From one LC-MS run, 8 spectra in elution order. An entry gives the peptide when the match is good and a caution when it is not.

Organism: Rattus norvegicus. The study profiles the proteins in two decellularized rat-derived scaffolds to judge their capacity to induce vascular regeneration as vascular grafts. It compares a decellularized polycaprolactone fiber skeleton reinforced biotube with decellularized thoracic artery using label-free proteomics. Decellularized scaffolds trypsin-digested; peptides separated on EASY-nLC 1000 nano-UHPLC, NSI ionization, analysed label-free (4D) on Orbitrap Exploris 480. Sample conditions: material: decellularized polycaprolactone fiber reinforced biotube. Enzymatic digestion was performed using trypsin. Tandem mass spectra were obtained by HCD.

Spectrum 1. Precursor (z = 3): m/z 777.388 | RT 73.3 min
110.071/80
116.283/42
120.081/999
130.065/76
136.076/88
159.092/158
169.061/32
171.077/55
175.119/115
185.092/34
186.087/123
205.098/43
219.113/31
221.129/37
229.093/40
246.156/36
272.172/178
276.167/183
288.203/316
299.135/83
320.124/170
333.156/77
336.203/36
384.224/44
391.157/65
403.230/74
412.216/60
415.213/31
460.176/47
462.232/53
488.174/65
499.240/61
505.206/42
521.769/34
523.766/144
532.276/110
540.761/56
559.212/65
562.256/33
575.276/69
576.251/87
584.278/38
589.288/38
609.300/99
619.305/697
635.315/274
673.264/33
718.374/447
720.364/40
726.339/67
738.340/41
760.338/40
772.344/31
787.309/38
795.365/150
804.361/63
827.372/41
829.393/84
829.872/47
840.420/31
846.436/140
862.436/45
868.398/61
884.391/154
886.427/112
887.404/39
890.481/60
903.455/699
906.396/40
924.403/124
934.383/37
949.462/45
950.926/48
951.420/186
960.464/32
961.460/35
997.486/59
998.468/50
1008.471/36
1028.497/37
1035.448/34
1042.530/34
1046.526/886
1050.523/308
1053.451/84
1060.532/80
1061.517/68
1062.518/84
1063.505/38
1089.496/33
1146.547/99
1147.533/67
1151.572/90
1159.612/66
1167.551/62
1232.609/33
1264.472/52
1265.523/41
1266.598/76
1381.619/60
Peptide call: VVH[Oxidation]C[Carbamidomethyl]SDLGLTSVPSNIPFDTR
Estimated confidence: 40%
Close rivals: anything else 60%
Peaks accounted for: imm(H) at 110.071, imm(F) at 120.081, y1 at 175.119, y2 at 276.167, int PSN at 299.135, int PSNI at 412.216, b9++ at 499.240, y9++ at 523.766, b10-H2O++ at 540.761, b11-H2O++ at 584.278, y5 at 635.315, b7 at 827.372, y7 at 862.436, b8 at 884.391, b9 at 997.486, y9 at 1046.526, b11-H2O at 1167.551

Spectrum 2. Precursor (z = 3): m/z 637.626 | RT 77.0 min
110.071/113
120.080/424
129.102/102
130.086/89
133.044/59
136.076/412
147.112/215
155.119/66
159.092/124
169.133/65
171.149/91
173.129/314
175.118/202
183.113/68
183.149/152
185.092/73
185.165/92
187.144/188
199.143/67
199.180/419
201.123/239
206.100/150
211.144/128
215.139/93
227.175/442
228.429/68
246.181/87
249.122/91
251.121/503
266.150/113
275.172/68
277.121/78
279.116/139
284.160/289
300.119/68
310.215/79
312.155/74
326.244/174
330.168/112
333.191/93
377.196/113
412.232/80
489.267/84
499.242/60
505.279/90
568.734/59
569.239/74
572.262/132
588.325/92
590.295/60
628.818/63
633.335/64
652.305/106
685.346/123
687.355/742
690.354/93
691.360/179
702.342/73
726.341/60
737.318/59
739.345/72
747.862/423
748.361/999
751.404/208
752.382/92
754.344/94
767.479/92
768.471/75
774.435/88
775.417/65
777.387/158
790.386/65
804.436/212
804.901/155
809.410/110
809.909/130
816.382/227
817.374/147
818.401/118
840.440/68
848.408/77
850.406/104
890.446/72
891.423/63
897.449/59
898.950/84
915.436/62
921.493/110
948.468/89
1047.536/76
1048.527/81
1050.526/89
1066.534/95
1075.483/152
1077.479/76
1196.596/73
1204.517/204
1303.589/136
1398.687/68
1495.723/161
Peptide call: MFETVVEC[Carbamidomethyl]VMLC[Carbamidomethyl]HGAK
Estimated confidence: 99%
Molecular formula: C81H131N21O24S4; Protein match: Long-chain-fatty-acid--CoA ligase 1 (Acsl1, P18163); Location: 326-341
Peaks accounted for: imm(H) at 110.071, imm(F) at 120.080, y1-H2O at 129.102, y1-NH3 at 130.086, imm(C(cam)) at 133.044, y1 at 147.112, y2-NH3 at 201.123, a2 at 251.121, y3 at 275.172, b2 at 279.116, int ETV-H2O at 312.155, int ETV at 330.168, y4 at 412.232, y5 at 572.262, y11++ at 652.305, y6 at 685.346, y7 at 816.382, y9 at 1075.483, b9-H2O at 1077.479, y10 at 1204.517, y11 at 1303.589

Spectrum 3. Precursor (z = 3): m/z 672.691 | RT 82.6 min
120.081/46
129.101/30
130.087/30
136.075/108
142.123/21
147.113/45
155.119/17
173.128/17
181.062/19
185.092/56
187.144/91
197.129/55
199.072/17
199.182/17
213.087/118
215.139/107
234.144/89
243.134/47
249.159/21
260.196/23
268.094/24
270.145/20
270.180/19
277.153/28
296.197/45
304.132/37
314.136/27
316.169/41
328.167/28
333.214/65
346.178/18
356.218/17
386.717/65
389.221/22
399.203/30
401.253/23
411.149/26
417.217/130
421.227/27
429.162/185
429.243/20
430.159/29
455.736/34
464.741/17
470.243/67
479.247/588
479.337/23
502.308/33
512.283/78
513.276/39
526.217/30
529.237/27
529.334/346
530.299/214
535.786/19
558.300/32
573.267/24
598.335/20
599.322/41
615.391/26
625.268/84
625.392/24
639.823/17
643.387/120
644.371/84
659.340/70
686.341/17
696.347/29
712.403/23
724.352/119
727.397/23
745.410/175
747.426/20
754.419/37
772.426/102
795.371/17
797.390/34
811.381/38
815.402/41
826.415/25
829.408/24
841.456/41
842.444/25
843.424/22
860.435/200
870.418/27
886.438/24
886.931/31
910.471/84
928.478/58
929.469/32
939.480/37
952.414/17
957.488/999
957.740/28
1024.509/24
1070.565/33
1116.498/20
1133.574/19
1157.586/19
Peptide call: ITMALLESSLPDTDPVVSK
Estimated confidence: 99%
Molecular formula: C88H150N20O31S
Peaks accounted for: y1-H2O at 129.101, y1-NH3 at 130.087, y1 at 147.113, int PD-CO at 185.092, a2 at 187.144, b2-H2O at 197.129, int PD at 213.087, b2 at 215.139, y2 at 234.144, int LE at 243.134, int PVV at 296.197, int TMA at 304.132, int PDT at 314.136, int MAL at 316.169, b3-H2O at 328.167, y3 at 333.214, b3 at 346.178, int LLE at 356.218, a4 at 389.221, b4-H2O at 399.203, b4 at 417.217, int PDTD at 429.162, y9-H2O++ at 470.243, y9++ at 479.247, a5 at 502.308, b5-H2O at 512.283, int PDTDP at 526.217, y5 at 529.334, b5 at 530.299, y10++ at 535.786, a6 at 615.391, b6 at 643.387, y7-H2O at 727.397, y7 at 745.410, b7-H2O at 754.419, b7 at 772.426, b8-H2O at 841.456, y8 at 860.435, b9-H2O at 928.478, y9-H2O at 939.480, y9 at 957.488, y10 at 1070.565

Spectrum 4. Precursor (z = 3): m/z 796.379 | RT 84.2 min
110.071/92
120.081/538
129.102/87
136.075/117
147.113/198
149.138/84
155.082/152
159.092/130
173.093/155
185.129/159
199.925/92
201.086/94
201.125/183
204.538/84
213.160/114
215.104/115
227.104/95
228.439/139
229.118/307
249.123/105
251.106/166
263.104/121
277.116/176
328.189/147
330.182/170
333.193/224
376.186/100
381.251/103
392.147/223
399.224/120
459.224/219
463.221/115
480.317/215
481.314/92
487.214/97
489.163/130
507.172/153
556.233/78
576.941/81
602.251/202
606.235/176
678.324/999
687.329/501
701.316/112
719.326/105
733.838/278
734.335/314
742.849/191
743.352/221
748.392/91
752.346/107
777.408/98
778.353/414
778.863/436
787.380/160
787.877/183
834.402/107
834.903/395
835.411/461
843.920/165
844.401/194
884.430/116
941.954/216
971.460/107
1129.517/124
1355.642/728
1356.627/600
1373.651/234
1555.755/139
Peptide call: not identified

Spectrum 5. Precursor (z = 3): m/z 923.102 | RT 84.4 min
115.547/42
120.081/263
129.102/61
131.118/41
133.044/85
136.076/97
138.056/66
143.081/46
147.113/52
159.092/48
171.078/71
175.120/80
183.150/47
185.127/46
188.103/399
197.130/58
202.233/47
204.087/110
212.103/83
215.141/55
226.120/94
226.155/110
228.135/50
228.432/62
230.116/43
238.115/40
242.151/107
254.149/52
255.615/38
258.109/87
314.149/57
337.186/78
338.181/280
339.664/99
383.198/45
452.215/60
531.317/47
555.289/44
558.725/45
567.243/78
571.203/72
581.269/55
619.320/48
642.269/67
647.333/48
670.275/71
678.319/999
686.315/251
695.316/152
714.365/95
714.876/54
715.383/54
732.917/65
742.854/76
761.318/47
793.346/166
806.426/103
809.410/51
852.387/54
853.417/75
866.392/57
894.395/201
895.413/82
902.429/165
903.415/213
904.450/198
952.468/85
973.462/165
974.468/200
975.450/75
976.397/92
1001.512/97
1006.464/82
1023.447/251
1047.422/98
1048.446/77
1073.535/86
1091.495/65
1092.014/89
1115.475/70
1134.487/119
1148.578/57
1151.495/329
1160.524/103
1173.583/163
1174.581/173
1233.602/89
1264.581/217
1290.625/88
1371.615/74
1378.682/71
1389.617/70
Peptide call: GSLGMNC[Carbamidomethyl]QQALQTLIQETDPGADYR isolated at M+1
Estimated confidence: 99%
Molecular formula: C114H184N34O42S2; Protein match: Golgi apparatus protein 1 (Glg1, Q62638); Location: 466-490
Peaks accounted for: imm(C(cam)) at 133.044, imm(Y) at 136.076, y1 at 175.120, int PGA at 226.120, y2 at 338.181, y6++ at 339.664, y10-H2O++ at 567.243, y5 at 581.269, y6 at 678.319, y7 at 793.346, y8 at 894.395, b9 at 976.397, y9 at 1023.447, b10 at 1047.422, y10 at 1151.495, b11 at 1160.524, y11 at 1264.581, b13-H2O at 1371.615, b13 at 1389.617

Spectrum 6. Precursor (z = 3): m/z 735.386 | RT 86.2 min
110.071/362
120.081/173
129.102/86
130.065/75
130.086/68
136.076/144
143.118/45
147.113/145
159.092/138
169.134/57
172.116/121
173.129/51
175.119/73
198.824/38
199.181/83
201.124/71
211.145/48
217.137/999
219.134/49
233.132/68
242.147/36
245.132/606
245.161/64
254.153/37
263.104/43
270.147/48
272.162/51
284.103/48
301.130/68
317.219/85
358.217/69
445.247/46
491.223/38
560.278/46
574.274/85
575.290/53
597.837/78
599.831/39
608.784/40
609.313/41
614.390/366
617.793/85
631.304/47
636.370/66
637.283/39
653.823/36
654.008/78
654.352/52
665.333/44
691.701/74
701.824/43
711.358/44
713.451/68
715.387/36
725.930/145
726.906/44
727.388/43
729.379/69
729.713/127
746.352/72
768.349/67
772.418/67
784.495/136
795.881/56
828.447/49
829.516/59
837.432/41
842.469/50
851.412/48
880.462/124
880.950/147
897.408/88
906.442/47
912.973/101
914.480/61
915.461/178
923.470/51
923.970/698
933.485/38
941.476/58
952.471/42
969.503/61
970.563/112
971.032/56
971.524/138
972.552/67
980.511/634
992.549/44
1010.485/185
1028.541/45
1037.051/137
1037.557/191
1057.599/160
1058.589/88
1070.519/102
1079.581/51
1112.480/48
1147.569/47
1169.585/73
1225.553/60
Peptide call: MLISSEDVLHSWAVPSLGLK plus a sodium ion in place of a proton (+21.982 Da), site not determined
Estimated confidence: 90%
Protein match: Cytochrome c oxidase subunit 2 (Mt-co2, P00406); Location: 152-171
Peaks accounted for: imm(H) at 110.071, y1-H2O at 129.102, y1-NH3 at 130.086, y1 at 147.113, imm(W) at 159.092, int IS-CO at 173.129, int IS at 201.124, a2 at 217.137, b2 at 245.132, y3 at 317.219, b3 at 358.217, b4 at 445.247, b10++ at 574.274, y11++ at 597.837, b11-H2O++ at 608.784, y6 at 614.390, b11++ at 617.793, y18+++ at 654.008, y19+++ at 691.701, b12-H2O++ at 701.824, y7 at 713.451, precursor-H2O+++ at 729.379, precursor-NH3+++ at 729.713, b13++ at 746.352, y14++ at 772.418, y8 at 784.495, b14++ at 795.881, y16++ at 880.462, b8 at 897.408, y17-NH3++ at 915.461, y17++ at 923.970, y9 at 970.563, y18++ at 980.511, b9 at 1010.485, y19-NH3++ at 1028.541, y19++ at 1037.051, y19++ 13C at 1037.557, y10 at 1057.599

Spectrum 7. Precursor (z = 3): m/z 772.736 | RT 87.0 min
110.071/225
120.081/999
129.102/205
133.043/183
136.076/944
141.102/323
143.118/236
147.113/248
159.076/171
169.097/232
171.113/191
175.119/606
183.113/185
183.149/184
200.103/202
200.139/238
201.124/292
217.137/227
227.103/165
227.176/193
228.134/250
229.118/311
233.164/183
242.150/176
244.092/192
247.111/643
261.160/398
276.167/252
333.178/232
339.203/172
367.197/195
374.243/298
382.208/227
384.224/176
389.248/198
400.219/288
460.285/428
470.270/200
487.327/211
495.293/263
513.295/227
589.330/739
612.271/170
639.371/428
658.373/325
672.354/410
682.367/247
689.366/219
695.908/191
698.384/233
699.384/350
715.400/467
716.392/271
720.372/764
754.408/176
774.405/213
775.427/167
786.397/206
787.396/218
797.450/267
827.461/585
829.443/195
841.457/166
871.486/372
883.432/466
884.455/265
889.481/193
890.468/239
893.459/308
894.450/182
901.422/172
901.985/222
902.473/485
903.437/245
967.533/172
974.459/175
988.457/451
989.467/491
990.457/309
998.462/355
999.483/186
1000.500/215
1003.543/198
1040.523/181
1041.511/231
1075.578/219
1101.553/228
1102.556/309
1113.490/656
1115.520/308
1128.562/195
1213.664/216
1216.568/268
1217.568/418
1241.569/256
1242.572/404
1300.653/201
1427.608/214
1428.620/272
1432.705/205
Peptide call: QVGVFPALATLDLSDNPELGEK isolated at M+3
Estimated confidence: 75%
Close rivals: Q[Deamidated]VGVFPALATLDLSDNPELGEK isolated at M+2 15%
The extra dalton could be deamidation or an isotope peak.
Protein match: Monocyte differentiation antigen CD14 (Cd14, Q63691); Location: 191-212
Peaks accounted for (best match): imm(F) at 120.081, y1-H2O at 129.102, y1 at 147.113, a2 at 200.139, b2 at 228.134, y3 at 333.178, b4-NH3 at 367.197, b4 at 384.224, y6 at 672.354, b7 at 699.384, y7 at 786.397, y7 13C at 787.396, y8 at 901.422, b10-NH3 at 967.533, y9 at 988.457, y9 13C at 989.467, y11 at 1216.568, y11 13C at 1217.568

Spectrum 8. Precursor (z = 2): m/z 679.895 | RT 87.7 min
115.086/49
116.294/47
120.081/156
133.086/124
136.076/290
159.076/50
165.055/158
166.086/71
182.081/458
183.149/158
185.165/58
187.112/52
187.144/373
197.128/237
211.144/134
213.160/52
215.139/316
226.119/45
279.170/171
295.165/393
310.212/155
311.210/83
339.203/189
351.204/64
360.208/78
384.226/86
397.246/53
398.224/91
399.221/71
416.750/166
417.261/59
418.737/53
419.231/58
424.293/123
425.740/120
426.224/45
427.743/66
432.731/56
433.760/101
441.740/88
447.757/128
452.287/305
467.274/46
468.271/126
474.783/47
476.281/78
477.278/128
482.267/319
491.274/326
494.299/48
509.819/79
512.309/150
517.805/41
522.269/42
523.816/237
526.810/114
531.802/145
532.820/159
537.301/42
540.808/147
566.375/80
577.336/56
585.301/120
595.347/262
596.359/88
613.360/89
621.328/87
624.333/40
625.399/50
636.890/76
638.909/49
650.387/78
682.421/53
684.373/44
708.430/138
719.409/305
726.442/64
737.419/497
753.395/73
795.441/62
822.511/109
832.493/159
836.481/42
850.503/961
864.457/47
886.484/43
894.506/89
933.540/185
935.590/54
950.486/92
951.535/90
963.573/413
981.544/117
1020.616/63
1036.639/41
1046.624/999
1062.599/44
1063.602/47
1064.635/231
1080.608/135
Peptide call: LPAGLPTSLLTLY
Estimated confidence: 90%
Molecular formula: C65H107N13O18; Protein match: Lumican (Lum, P51886); Location: 199-211
Peaks accounted for: imm(Y) at 136.076, y1 at 182.081, a2 at 183.149, b2 at 211.144, int PAG at 226.119, y2 at 295.165, a4 at 311.210, b4 at 339.203, int LPTS at 399.221, a5 at 424.293, b5 at 452.287, int PTSLL at 512.309, int PAGLPT at 537.301, int PTSLLT at 613.360, b7 at 650.387, b8-H2O at 719.409, b8 at 737.419, a9 at 822.511, b9-H2O at 832.493, b9 at 850.503, a11 at 1036.639, b11-H2O at 1046.624, b11 at 1064.635